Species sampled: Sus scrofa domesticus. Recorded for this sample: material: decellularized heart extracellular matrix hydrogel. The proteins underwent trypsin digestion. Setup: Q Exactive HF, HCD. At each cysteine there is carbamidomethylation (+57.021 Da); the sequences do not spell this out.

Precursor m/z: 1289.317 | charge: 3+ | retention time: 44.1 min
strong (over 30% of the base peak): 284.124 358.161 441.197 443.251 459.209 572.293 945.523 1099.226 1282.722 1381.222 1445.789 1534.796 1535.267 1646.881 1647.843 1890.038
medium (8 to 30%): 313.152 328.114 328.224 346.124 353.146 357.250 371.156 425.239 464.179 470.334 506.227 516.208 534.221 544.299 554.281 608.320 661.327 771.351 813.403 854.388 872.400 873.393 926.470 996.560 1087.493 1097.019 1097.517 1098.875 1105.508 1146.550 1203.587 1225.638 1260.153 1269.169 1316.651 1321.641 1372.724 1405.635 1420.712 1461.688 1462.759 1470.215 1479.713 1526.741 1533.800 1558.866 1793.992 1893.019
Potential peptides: {"TLLDEPEGSYPQSSIEETPPHLYPTSVAEEVLLPK": "high, 90%"}
Calculated mass: 3864.9197 Da | Matched intensity: 48% | Precursor neutral mass: 3864.929 Da | Order not shown by the fragments: T1-L3, P6-S9, P11-T18, P19-H21, P24-V31, L33-K35
Fragment assignments:
284.124 → internal PEG
313.152 → internal PQS
328.224 → b3
357.250 → y3
358.161 → internal LDE
371.156 → internal PEGS
425.239 → b4-H2O
443.251 → b4
459.209 → internal SIEE
470.334 → y4
534.221 → internal PEGSY
544.299 → a5
554.281 → b5-H2O
572.293 → b5
608.320 → internal PPHLY
945.523 → y17++
1087.493 → b10-H2O
1105.508 → b10
1260.153 → y23-NH3++
1282.722 → y12
1381.222 → y25++
1445.789 → y13
1462.759 → y26++
1558.866 → y14
1890.038 → y17